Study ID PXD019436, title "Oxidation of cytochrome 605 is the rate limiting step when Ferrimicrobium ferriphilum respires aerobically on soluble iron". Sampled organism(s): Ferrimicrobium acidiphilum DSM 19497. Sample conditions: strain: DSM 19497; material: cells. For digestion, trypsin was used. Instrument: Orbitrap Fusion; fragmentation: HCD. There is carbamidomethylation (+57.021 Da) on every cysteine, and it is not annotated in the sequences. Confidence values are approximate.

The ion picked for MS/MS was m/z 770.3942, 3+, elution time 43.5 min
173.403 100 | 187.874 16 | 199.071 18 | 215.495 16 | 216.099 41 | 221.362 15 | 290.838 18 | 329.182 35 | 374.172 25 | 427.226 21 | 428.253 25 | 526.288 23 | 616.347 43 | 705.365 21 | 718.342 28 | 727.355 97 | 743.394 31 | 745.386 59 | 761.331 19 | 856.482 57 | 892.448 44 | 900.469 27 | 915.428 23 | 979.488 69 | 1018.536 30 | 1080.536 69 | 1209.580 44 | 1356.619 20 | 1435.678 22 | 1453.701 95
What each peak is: y5 616.35, y6 745.39, y7 892.45, y8 979.49, y9 1080.54, y10 1209.58, y12 1453.70, y12²⁺ 727.36, b2 216.10, b3 329.18, b4 428.25, b7 743.39, b8 856.48, y12-H2O 1435.68, y12-H2O²⁺ 718.34, b2-NH3 199.07, int PFQ[+0.9840] 374.17
Top candidate: SQIVVTDIPFQ[+0.9840]TSFEQIAER - 99%
PTMs: deamidation on Q11
Chemical formula: C103H161N25O35
Error: +0.9 ppm
Matched intensity: 70%
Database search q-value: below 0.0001
Observed mass: 2308.161 Da
Residues the ladder does not order: S1-Q2, V5-D7, P9-F10, Q16-R20